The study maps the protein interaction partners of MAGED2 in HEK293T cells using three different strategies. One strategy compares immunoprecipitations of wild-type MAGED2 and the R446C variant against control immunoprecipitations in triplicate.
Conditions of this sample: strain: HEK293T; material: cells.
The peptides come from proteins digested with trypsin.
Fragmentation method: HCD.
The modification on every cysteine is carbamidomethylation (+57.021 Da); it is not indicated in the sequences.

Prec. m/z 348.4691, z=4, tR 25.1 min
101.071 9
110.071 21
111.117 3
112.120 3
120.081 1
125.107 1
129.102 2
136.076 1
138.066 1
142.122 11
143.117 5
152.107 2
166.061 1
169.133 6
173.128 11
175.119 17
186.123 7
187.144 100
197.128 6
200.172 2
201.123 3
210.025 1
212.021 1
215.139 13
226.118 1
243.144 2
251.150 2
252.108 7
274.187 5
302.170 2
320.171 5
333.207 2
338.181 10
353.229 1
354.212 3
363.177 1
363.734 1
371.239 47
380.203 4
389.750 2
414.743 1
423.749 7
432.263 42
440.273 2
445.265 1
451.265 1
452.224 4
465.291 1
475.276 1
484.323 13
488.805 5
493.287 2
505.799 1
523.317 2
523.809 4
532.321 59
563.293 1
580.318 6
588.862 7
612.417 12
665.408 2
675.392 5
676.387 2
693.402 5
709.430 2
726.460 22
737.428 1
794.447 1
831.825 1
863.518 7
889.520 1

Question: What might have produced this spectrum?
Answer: ITISIHNKLPVR - 99%

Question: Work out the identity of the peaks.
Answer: imm(H) = 110.071 | int. IS-CO = 173.128 | y1 = 175.119 | y3 2+ = 186.123 | a2 = 187.144 | b2-H2O = 197.128 | int. IS = 201.123 | b2 = 215.139 | int. NK = 243.144 | int. IH = 251.150 | int. HN = 252.108 | y2 = 274.187 | int. TIS = 302.170 | int. SIH-H2O = 320.171 | int. SIH = 338.181 | y3-H2O = 353.229 | y3-NH3 = 354.212 | y6 2+ = 363.734 | y3 = 371.239 | int. HNK = 380.203 | y7-NH3 2+ = 423.749 | y7 2+ = 432.263 | b8-H2O 2+ = 445.265 | int. ISIH = 451.265 | int. SIHN = 452.224 | y4 = 484.323 | y8 2+ = 488.805 | int. IHNK = 493.287 | y9-H2O 2+ = 523.317 | y9-NH3 2+ = 523.809 | y9 2+ = 532.321 | y10 2+ = 588.862 | y5 = 612.417 | y6-NH3 = 709.430 | y6 = 726.460 | y7 = 863.518 | b8-H2O = 889.520

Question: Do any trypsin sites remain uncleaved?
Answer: Missed after K8; count 1.

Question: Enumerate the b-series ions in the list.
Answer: b2.